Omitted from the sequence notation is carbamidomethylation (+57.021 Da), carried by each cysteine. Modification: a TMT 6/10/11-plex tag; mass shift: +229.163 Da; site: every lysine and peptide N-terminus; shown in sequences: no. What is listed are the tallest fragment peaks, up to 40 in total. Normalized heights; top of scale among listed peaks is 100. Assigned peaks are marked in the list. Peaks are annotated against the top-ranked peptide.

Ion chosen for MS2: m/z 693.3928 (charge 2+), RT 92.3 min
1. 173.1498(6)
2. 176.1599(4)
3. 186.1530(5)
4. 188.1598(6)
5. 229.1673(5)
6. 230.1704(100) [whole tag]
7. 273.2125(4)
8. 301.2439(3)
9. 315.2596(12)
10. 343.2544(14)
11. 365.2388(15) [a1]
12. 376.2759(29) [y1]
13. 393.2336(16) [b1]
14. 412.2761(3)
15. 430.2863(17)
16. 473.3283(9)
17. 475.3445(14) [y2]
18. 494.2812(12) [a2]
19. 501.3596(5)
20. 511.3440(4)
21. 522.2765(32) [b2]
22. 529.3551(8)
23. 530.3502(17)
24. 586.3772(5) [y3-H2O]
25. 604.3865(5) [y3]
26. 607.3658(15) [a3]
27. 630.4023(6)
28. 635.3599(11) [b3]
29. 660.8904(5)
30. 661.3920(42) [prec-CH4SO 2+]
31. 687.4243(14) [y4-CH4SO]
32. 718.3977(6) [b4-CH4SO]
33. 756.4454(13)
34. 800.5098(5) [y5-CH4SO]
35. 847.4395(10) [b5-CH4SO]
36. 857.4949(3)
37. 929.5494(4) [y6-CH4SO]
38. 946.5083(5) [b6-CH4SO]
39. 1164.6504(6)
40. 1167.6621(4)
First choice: YEIM[Oxidation]EVK (98%)
Modifications: oxidation on M4; Molecular formula: C57[13C]8H106N10[15N]2O18S; Monoisotopic mass: 1384.7678 Da; Precursor mass error: +2.4 ppm; Share of listed intensity explained: 68%; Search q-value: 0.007; Observed mass: 1384.771 Da

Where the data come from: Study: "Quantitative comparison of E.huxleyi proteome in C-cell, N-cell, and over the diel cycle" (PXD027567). Derived from Emiliania huxleyi. Proteins were digested with trypsin. Precursors were fragmented using HCD; instrument: Q Exactive HF.